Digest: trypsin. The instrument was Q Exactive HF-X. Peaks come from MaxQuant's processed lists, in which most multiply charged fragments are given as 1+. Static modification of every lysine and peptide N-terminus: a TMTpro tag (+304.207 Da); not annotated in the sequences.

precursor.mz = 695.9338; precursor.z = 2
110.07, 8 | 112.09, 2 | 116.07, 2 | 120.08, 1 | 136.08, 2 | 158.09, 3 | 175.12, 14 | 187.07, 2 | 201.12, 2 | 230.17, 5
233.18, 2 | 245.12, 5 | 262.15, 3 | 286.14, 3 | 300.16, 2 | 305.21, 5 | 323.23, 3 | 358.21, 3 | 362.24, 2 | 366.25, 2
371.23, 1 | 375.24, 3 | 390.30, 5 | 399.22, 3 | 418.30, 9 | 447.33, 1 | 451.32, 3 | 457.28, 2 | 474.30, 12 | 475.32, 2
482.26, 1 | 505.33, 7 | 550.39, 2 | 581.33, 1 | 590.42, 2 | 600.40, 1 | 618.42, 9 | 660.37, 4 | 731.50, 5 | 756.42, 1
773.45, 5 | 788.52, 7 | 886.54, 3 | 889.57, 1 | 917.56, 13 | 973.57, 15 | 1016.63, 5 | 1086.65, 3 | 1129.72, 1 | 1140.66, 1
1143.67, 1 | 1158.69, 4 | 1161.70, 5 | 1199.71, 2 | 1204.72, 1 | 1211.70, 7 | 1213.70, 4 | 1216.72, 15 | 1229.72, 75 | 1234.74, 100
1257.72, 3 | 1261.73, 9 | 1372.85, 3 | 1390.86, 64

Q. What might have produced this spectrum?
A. LSIIGEVLSR
Confidence: almost certain, 99%

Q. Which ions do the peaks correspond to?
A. 1390.86 parent | 973.57 y9 | 175.12 y1 | 917.56 b6 | 474.30 y4 | 618.42 b3 | 418.30 b1 | 788.52 b5 | 505.33 b2 | 245.12 y2-NH3 | 731.50 b4 | 773.45 y7 | 305.21 whole tag | 1016.63 b7 | 390.30 a1 | 660.37 y6 | 358.21 y3-NH3 | 886.54 y8 | 286.14 int GEV | 158.09 y1-NH3 | 262.15 y2 | 375.24 y3 | 399.22 int IGEV | 112.09 immonium R-NH3 | 457.28 y4-NH3 | 300.16 int IGE | 590.42 a3 | 600.40 b3-H2O | 756.42 y7-NH3 | 889.57 a6 | 371.23 int SIIG | 1129.72 b8

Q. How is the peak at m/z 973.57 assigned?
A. At m/z 973.57: y9, corresponding to the last 9 residues (SIIGEVLSR), charge 1+.

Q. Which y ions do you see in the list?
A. y1, y2, y3, y4, y6, y7, y8 and y9.

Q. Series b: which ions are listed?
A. b1, b2, b3, b4, b5, b6, b7 and b8.

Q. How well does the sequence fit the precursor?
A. The theoretical value, m/z 695.9331, yields a relative error of +1.0 ppm.